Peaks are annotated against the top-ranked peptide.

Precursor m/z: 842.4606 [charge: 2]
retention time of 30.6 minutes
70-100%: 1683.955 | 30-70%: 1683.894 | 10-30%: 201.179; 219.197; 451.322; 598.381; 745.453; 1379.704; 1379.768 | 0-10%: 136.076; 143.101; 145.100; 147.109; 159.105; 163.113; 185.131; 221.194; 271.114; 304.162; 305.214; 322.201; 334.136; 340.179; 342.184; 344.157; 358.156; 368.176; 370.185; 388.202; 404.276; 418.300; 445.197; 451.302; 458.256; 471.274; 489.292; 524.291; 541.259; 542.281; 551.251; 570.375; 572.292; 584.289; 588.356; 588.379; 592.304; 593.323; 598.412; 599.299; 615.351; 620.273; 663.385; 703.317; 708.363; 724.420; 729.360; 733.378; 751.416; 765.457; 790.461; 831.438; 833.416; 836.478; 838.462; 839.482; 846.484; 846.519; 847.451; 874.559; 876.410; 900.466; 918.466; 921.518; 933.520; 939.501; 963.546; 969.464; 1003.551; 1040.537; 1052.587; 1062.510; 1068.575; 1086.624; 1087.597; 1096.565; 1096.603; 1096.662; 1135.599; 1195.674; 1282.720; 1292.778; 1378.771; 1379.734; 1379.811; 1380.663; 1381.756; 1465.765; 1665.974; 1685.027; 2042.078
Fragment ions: y1 at 451.322 | y2 at 598.381 | y3 at 745.453 | y4 at 846.519 | y5 at 933.520 | y6 at 1096.603 | y7 at 1195.674 | y8 at 1282.720 | b2 at 489.292 | b3 at 588.356 | b4 at 751.416 | b5 at 838.462 | b6 at 939.501 | y5-H2O^2 at 458.256 | b2-H2O at 471.274 | b3-H2O at 570.375 | b6-H2O at 921.518 | b7-H2O at 1068.575 | parent at 1683.955 | imm. Y at 136.076 | whole tag at 305.214
Rank 1: [+304.2054]-PSVYSTFFK[+304.2054]
Confidence: secure
Molecular formula: C67[13C]14H122N16[15N]2O20 | Precursor mass error: -25.3 ppm | Intensity explained: 39% | Cleavages seen: 8 of 8 | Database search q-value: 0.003 | Precursor neutral mass: 1682.907 Da

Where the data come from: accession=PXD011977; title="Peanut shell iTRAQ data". Material from Arachis hypogaea was analysed. Sample details: run type: fraction series; material: shell; extract: high-pH reversed-phase peptide fraction; itraq channels: mixed treatment conditions. Protease: trypsin. The peptides were measured on TripleTOF 5600.